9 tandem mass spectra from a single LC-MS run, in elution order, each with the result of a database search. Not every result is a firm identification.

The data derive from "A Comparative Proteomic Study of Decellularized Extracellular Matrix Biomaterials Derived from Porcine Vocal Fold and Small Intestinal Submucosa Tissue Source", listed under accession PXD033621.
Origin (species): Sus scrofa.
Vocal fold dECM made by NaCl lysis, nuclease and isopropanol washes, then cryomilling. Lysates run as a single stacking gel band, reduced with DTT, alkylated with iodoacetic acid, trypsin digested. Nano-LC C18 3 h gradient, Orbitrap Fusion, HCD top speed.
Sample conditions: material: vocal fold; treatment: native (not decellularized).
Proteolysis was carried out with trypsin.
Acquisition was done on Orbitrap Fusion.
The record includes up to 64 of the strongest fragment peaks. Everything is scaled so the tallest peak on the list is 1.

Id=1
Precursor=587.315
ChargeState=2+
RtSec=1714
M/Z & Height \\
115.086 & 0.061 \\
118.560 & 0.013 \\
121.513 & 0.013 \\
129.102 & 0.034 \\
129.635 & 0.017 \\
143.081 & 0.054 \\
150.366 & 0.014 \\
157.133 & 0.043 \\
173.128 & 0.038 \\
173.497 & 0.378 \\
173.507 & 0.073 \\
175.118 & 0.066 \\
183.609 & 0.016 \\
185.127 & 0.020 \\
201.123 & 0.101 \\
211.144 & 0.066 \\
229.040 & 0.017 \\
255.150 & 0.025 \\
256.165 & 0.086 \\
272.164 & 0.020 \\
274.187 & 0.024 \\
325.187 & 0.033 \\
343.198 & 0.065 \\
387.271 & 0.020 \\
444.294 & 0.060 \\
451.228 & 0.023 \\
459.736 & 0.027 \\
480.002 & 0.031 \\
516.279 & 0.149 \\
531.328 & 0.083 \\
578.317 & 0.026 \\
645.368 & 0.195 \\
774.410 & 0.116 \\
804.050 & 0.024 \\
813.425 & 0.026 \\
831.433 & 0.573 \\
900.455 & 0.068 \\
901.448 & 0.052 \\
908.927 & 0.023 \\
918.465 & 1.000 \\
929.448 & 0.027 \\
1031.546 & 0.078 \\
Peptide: AAISGENSGLVR
ID confidence: very high, 99%
Alternative assignments: none
Fragment ions:
115.086: a2
143.081: b2
157.133: int. AI-CO
173.128: int. IS-CO
175.118: y1
185.127: int. AI
201.123: int. IS
256.165: b3
274.187: y2
325.187: b4-H2O
343.198: b4
387.271: y3
444.294: y4
459.736: y9 2+
516.279: y10 2+
531.328: y5
645.368: y6
774.410: y7
813.425: y8-H2O
831.433: y8
918.465: y9
1031.546: y10

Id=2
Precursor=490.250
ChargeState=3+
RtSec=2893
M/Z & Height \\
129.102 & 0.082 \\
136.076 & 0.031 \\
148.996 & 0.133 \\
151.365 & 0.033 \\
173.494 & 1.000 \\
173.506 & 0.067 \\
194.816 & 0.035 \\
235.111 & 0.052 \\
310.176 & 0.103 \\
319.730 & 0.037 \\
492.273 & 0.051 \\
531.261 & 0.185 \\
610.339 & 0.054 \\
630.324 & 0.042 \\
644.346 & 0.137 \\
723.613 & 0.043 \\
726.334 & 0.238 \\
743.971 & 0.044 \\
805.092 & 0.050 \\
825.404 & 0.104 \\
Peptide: KC[Carboxymethyl]QILVSDVDYK
ID confidence: high, 90%
Alternative assignments: none
Fragment ions:
129.102: y1-H2O
136.076: Y immonium
310.176: y2
531.261: b4
644.346: b5
726.334: y6
825.404: y7

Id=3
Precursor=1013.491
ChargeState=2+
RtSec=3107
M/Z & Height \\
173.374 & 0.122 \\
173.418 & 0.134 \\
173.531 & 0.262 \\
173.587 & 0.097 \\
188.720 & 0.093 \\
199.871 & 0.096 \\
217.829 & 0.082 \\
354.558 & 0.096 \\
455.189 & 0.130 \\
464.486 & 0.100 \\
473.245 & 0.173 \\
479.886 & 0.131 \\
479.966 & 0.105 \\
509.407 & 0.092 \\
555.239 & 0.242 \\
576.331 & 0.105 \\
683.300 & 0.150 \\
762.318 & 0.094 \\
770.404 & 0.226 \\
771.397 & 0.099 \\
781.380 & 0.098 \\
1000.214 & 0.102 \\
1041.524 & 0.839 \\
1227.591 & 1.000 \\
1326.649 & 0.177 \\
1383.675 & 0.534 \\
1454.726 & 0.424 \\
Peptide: VSAENAAGVGEPSSPTVYYK
ID confidence: high, 90%
Alternative assignments: none
Fragment ions:
473.245: y3
555.239: b6-NH3
683.300: b8-NH3
770.404: y6
781.380: b9-H2O
1041.524: y9
1227.591: y11
1326.649: y12
1383.675: y13
1454.726: y14

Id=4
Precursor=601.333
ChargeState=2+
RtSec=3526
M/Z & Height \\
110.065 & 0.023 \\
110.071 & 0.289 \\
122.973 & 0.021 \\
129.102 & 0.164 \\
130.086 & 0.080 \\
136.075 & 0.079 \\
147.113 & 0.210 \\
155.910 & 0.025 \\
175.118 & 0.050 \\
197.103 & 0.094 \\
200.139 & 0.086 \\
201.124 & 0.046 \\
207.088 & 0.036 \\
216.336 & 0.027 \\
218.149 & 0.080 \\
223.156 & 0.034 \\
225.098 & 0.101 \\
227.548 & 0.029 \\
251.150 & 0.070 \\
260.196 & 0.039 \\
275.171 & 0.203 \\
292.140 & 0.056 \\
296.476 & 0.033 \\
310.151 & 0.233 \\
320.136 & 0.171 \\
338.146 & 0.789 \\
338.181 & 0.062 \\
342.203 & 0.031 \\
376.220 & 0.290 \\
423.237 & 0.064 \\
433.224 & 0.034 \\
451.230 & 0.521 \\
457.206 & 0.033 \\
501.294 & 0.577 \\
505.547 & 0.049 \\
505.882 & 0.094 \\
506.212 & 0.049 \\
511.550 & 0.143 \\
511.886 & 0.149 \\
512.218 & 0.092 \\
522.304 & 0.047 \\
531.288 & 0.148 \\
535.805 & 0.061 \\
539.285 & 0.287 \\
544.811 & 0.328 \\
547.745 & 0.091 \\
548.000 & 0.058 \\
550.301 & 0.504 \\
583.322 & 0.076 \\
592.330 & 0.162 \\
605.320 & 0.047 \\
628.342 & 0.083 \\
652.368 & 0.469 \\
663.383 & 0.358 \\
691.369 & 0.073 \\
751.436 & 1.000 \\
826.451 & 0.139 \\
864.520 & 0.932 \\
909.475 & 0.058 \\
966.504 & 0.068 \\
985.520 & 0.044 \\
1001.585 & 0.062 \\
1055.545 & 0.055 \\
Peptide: [Acetyl]-ASHLVLYTGAK
ID confidence: very high, 99%
Alternative assignments: none
Fragment ions:
110.071: H immonium
129.102: y1-H2O
130.086: y1-NH3
136.075: Y immonium
147.113: y1
197.103: int. SH-CO
200.139: y2-H2O
201.124: y2-NH3
207.088: int. SH-H2O
218.149: y2
223.156: int. HL-CO
225.098: int. SH
251.150: int. HL
275.171: y3
310.151: a3
320.136: b3-H2O
338.146: b3
338.181: int. SHL
376.220: y4
423.237: a4
433.224: b4-H2O
451.230: b4
501.294: y9 2+
522.304: a5
535.805: y10-H2O 2+
539.285: y5
544.811: y10 2+
550.301: b5
592.330: prec-H2O 2+
652.368: y6
663.383: b6
751.436: y7
826.451: b7
864.520: y8
909.475: b8-H2O
966.504: b9-H2O
1001.585: y9
1055.545: b10

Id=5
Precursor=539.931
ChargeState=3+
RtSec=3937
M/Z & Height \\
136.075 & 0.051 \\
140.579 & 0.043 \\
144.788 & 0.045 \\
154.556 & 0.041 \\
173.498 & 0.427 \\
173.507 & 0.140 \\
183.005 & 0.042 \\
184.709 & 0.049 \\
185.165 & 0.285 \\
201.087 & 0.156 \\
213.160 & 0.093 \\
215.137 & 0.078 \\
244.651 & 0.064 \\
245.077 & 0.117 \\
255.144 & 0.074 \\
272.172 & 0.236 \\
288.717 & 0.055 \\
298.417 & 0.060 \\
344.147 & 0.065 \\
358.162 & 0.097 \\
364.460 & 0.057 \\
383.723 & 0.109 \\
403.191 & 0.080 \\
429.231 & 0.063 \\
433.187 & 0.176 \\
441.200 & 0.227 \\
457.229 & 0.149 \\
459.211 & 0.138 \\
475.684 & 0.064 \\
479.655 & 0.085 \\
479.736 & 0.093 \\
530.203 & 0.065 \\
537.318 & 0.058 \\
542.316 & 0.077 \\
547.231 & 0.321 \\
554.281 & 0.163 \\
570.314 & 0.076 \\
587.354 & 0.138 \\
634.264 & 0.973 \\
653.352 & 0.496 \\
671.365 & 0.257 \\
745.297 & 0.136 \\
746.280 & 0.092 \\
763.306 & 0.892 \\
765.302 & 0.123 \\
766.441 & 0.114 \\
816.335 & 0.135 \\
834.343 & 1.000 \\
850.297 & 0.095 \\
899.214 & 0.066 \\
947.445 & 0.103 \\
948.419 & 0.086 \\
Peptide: IVDELTIAESNC[Carboxymethyl]PR
ID confidence: very high, 99%
Alternative assignments: none
Fragment ions:
185.165: a2
201.087: int. AE
213.160: b2
245.077: int. DE
255.144: y2-NH3
272.172: y2
344.147: int. VDE
358.162: int. DEL
433.187: y3
457.229: b4
459.211: int. DELT
530.203: y4-NH3
542.316: a5
547.231: y4
570.314: b5
634.264: y5
653.352: b6-H2O
671.365: b6
745.297: y6-H2O
746.280: y6-NH3
763.306: y6
766.441: b7-H2O
816.335: y7-H2O
834.343: y7

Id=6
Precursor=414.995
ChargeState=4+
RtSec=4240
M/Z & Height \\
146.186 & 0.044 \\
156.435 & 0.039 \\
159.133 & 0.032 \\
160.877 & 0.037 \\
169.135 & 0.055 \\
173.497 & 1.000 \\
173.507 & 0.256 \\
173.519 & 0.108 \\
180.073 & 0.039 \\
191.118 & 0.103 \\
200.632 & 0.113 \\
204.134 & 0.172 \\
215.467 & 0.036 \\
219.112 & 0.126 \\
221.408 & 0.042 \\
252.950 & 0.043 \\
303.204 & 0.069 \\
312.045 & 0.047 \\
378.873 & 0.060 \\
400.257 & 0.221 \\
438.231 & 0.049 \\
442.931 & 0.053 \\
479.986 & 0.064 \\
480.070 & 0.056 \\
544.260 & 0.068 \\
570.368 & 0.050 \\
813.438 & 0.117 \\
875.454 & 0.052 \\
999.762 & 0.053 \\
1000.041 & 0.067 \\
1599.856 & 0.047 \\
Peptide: FALPTAHHVLGLPVGK
ID confidence: high, 90%
Alternative assignments: none
Fragment ions:
191.118: a2
200.632: y4 2+
204.134: y2
219.112: b2
303.204: y3
400.257: y4
438.231: b8 2+
544.260: int. PTAHH
875.454: b8

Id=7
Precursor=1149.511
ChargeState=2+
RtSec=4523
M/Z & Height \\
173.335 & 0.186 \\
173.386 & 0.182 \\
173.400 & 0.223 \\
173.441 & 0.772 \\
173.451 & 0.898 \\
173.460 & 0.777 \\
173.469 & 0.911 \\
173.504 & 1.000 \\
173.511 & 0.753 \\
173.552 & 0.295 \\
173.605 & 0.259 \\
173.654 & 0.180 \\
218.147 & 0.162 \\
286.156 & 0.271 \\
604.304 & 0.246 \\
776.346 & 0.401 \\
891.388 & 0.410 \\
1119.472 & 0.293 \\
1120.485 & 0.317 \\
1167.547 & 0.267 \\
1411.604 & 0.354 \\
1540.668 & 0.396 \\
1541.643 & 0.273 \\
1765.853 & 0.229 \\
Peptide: VWTSGQVEEYDLDGDDINSR
ID confidence: high, 90%
Alternative assignments: none
Fragment ions:
286.156: b2
604.304: y5
776.346: y7
891.388: y8
1119.472: y10
1120.485: y10 iso1
1411.604: y12
1540.668: y13

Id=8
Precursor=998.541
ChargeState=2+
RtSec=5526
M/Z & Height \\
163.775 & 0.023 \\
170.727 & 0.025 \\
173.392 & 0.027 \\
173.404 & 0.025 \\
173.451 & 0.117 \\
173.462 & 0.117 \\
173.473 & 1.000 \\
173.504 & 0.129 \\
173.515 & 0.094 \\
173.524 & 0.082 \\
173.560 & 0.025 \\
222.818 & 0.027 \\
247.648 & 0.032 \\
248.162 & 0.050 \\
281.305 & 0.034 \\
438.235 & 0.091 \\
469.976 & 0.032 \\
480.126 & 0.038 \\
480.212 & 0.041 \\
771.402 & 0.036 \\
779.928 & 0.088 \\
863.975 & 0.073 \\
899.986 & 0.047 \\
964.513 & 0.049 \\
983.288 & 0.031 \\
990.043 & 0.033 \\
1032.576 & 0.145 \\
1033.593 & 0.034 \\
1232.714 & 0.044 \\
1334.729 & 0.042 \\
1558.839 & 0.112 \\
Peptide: TPAPAPQTSLPNPVTYLTK
ID confidence: low, 60%
Alternative assignments: none of these, low, 40%
Fragment ions:
248.162: y2
438.235: b5
779.928: y14 2+
863.975: y16 2+
964.513: b10
1032.576: y9
1558.839: y14

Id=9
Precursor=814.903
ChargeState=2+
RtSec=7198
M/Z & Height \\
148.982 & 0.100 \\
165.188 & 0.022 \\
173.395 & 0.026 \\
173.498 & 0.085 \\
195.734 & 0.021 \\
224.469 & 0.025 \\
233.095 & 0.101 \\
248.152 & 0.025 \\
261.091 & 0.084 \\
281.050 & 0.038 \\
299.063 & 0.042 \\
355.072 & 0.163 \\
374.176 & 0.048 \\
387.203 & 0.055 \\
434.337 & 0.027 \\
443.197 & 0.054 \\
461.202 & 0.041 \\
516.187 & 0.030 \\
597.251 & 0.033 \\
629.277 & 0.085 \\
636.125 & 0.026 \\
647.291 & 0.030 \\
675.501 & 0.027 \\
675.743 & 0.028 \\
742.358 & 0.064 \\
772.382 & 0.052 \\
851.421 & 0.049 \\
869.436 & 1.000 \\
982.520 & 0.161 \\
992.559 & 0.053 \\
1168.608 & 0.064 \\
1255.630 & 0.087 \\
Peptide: C[Carboxymethyl]VLSWLPPLDDGGAK
ID confidence: high, 90%
Alternative assignments: none
Fragment ions:
233.095: a2
261.091: b2
374.176: b3
387.203: int. LSW
443.197: b4-H2O
461.202: b4
629.277: b5-H2O
647.291: b5
742.358: b6-H2O
772.382: y8
851.421: y9-H2O
869.436: y9
982.520: y10
1168.608: y11
1255.630: y12